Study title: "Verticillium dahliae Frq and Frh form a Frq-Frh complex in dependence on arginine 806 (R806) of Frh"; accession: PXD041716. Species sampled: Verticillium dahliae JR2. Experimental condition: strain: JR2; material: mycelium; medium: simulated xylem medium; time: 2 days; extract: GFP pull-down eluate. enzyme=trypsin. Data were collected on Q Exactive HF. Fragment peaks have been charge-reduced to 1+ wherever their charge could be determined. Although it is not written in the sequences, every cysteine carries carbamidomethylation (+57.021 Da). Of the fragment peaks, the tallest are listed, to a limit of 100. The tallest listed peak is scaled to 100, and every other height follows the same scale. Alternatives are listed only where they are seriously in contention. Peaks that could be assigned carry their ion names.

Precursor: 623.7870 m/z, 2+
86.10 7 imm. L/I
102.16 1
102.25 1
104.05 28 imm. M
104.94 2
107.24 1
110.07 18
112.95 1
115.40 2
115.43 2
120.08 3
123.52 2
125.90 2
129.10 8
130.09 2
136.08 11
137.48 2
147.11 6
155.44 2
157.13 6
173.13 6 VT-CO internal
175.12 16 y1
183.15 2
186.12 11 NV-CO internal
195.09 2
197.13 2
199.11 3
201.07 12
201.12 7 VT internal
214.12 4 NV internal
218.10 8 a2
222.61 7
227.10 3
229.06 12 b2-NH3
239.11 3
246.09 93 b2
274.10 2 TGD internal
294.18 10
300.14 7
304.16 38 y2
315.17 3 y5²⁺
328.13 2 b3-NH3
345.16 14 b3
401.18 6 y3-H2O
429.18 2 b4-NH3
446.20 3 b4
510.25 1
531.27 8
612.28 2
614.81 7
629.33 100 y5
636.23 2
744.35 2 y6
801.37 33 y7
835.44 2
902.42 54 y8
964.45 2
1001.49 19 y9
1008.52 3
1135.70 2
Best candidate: MNVTGDPIDER
Conf.: highly likely
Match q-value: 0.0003 | Source protein: ATP synthase subunit beta (BJF96_g6246, A0A2J8CRE1) | Location: 133-143 | Protein's organism: Verticillium dahliae | Measured neutral mass: 1245.559 Da | Residues whose order the peaks leave open: M1-N2, P7-D9